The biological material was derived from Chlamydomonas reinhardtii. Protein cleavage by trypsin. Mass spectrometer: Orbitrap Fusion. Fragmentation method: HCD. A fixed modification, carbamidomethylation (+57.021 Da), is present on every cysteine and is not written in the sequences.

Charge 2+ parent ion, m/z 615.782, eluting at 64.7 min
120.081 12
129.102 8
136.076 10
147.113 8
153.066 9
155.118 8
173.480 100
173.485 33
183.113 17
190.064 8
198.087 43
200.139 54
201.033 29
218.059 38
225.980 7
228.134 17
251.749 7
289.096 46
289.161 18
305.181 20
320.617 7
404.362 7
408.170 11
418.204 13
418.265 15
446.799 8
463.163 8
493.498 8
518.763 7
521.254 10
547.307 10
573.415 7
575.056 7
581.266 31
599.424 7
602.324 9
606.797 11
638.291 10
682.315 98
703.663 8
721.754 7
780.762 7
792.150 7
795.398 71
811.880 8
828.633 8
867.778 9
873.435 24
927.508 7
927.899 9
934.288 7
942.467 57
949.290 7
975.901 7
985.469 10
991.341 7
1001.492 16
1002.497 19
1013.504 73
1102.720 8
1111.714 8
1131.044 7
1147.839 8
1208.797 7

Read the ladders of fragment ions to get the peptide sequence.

The precursor m/z of 615.782 at charge 2+ translates to a neutral mass of 1229.549 Da.

For the y series, read from the C-terminus and start from water plus a proton (19.018):
y2 289.161: +270.143 = a gap that may be N + R (this step gives no order)
y3 418.204: +129.043 = E
y4 581.266: +163.062 = Y
y5 682.315: +101.049 = T
y6 795.398: +113.083 = L/I
y7 942.467: +147.069 = F
y8 1013.504: +71.037 = A
Interval from the last y ion to the full peptide (MH+): 217.05 = a gap that may be C(+57.02) + G (this step gives no order)

b series, read from the N-terminus, starting from a proton (1.007):
b2 218.059: +217.052 = a gap that may be C(+57.02) + G (this step gives no order)
b3 289.096: +71.037 = A

The steps fix <gap 217.052>AFLTYE<gap 270.143>, where a mass stands for residues that they leave open. I and L are not distinguished.

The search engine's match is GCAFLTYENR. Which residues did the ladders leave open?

The gap of 217.052 is GC[+57.0215], calculated 217.052.
The gap of 270.143 is NR, calculated 270.144.
The whole peptide comes to 1229.550 Da, against 1229.549 measured.

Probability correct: 0.99
Fragment assignments: y5 at 682.315; y8 at 1013.504; y6 at 795.398; y7 at 942.467; b3 at 289.096; b2 at 218.059; y4 at 581.266; y2 at 289.161; y3 at 418.204; imm. F at 120.081; imm. Y at 136.076; a2 at 190.064
Further peaks fit a co-eluting peptide: NLQYYEISAK [z=2] - y1 at 147.113; b2 at 228.134; y3 at 305.181; y4 at 418.265; y5 at 547.307; y7 at 873.435; y8 at 1001.492